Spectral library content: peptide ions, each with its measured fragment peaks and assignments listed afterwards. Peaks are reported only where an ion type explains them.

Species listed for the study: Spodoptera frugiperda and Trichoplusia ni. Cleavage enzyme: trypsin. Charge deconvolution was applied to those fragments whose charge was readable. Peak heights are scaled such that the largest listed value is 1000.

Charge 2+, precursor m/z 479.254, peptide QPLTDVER
112.087|68 [immonium R-NH3]
158.092|140 [y1-NH3]
175.119|1000 [y1]
183.149|112 [int PL-CO]
187.144|190 [int LT-CO]
189.087|65 [int TD-CO]
197.129|84 [int LT-H2O]
208.108|934 [b2-H2O]
209.092|521 [b2-NH3]
211.144|50 [int PL]
215.139|112 [int LT]
217.082|78 [int TD]
229.117|52 [int VE]
287.135|116 [y2-NH3]
304.162|196 [y2]
330.167|58 [int LTD]
386.201|56 [y3-NH3]
403.230|857 [y3]
501.230|53 [y4-NH3]
518.257|615 [y4]
537.267|288 [b5-H2O]
601.294|48 [y5-H2O]
619.304|909 [y5]
636.335|93 [b6-H2O]
714.374|144 [y6-H2O]
732.388|943 [y6]
765.377|102 [b7-H2O]
811.430|49 [y7-H2O]
829.440|63 [y7]
Probability correct: 99%